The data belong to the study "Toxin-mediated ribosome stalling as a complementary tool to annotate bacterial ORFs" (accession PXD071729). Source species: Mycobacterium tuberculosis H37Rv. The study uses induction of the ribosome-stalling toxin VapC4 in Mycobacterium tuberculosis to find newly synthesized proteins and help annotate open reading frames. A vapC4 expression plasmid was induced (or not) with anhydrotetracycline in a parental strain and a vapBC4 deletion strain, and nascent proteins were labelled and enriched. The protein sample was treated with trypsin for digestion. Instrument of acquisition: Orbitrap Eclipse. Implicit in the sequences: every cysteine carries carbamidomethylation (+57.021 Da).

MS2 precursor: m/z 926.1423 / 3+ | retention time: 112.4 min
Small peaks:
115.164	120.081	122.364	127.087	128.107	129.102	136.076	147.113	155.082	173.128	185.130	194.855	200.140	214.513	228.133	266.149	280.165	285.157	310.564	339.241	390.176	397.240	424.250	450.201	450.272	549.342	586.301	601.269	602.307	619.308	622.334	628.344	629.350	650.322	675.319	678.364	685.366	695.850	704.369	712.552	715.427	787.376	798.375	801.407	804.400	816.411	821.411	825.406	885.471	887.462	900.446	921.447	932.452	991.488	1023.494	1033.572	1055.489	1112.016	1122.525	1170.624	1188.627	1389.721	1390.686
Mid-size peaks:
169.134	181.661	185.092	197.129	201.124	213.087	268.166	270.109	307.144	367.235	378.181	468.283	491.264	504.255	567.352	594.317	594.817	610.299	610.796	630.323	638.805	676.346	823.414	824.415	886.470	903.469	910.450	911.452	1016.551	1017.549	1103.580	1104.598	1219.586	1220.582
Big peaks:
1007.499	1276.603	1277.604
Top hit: VTPVAVFNGFAINGIGPDPSFGQIACK
Estimated probability: 0.99
Mods: only the fixed ones | Molecular formula: C127H194N32O36S | Error: -0.1 ppm | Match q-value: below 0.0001 | From protein: Possible protease (Rv3668c, I6YGW2) | Protein's organism: Mycobacterium tuberculosis | Measured neutral mass: 2775.405 Da | Order taken from the database: V1-T2, P3-V4, F7-A11, I12-I15, G22-Q23
Fragment ions: 120.081 is F immonium; 127.087 is int(GP-CO); 129.102 is y(1)-H2O; 147.113 is y(1); 155.082 is int(GP); 169.134 is int(PV-CO); 173.128 is a(2); 185.092 is int(PS); 185.130 is int(AI); 197.129 is int(PV); 200.140 is int(IN-CO); 201.124 is b(2); 213.087 is int(PD); 228.133 is int(IN); 268.166 is int(PVA); 270.109 is int(GPD); 280.165 is b(3)-H2O; 285.157 is int(ING); 307.144 is y(2); 367.235 is int(PVAV); 378.181 is y(3); 390.176 is int(NGFA); 397.240 is b(4); 450.272 is b(5)-H2O; 468.283 is b(5); 491.264 is y(4); 504.255 is y(9)(2+); 549.342 is b(6)-H2O; 567.352 is b(6); 610.299 is y(11)(2+); 610.796 is y(11)(2+)+i; 628.344 is int(PVAVFN); 630.323 is int(PSFGQI); 638.805 is y(12)(2+); 676.346 is y(6); 823.414 is y(7); 824.415 is y(7)+i; 910.450 is y(8); 1007.499 is y(9); 1023.494 is y(20)-NH3(2+); 1103.580 is b(11); 1122.525 is y(10); 1219.586 is y(11); 1220.582 is y(11)+i; 1276.603 is y(12); 1277.604 is y(12)+i